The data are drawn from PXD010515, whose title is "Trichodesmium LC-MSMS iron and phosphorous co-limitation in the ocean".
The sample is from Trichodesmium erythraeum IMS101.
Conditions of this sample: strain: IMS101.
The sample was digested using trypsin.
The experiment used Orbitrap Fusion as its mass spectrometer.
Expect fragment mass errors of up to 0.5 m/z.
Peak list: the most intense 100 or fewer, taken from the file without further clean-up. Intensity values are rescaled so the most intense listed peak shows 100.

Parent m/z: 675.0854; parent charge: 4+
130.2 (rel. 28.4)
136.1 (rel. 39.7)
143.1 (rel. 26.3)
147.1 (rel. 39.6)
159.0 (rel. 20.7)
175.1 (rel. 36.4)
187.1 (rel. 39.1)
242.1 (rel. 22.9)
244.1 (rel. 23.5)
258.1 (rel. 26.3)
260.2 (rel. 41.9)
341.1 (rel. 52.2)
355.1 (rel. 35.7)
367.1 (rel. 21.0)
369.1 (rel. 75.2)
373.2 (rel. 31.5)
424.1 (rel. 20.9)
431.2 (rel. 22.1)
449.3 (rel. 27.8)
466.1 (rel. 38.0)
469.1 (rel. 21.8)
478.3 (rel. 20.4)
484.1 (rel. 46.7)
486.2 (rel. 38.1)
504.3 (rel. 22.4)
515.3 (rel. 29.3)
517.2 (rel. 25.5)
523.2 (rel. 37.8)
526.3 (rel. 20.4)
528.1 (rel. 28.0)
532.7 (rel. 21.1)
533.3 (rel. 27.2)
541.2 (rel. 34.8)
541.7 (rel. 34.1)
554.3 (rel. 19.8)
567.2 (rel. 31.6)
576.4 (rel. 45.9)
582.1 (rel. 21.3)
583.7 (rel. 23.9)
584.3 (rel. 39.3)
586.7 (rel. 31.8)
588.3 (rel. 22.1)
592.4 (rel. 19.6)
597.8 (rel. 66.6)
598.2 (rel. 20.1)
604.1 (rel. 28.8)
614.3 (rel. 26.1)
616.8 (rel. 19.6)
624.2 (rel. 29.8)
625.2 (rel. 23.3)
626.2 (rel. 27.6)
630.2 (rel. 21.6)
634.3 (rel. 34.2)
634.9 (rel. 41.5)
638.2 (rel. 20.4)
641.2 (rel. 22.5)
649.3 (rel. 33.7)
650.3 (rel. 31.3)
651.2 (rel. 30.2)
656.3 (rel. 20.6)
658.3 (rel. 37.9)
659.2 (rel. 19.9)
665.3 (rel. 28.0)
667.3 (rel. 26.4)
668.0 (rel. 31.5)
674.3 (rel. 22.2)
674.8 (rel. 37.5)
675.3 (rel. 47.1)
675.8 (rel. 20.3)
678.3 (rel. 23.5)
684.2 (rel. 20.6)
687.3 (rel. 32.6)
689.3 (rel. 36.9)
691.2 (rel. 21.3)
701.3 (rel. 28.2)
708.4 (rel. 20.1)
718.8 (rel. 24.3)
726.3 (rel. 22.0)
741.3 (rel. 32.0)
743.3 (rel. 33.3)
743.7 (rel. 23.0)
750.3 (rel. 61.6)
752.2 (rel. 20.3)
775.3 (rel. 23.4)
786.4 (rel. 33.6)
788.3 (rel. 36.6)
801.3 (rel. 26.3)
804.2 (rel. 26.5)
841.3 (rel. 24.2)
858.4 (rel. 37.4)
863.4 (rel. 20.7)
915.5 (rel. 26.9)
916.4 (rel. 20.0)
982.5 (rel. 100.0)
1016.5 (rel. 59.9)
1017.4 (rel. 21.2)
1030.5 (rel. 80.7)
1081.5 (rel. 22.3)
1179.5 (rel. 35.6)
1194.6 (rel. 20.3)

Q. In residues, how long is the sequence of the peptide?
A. Residues: 25.

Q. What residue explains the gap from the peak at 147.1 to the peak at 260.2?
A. The difference is 113.1, which corresponds to leucine or isoleucine (L/I), residue mass 113.1.

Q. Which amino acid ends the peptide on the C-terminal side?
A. K = lysine.

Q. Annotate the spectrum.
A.
* 147.1 = y1
* 260.2 = y2
* 373.2 = y3
* 187.1 = y3^2
* 486.2 = y4
* 743.3 = y6
* 858.4 = y7
* 1030.5 = y9
* 752.2 = y14^2
* 244.1 = b2
* 708.4 = b6
* 1081.5 = b10
* 541.2 = b10^2
* 1194.6 = b11
* 597.8 = b11^2
* 741.3 = b14^2
* 242.1 = y2-H2O
* 554.3 = b5-NH3
* 355.1 = b6^2 or y3-H2O
* 614.3 = y5 or b18^3

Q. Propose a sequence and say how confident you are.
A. DKTIIHSGDNLTGEGEGDDEQIILK (0.99)

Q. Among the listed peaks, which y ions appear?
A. y1, y2, y3, y4, y6, y7, y9 and y14.

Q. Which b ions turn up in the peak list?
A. b2, b6, b10, b11 and b14.

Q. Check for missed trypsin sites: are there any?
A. 1, after K2.

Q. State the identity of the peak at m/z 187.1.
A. The signal at m/z 187.1 is annotated y3^2: the last 3 residues (ILK), charge 2+.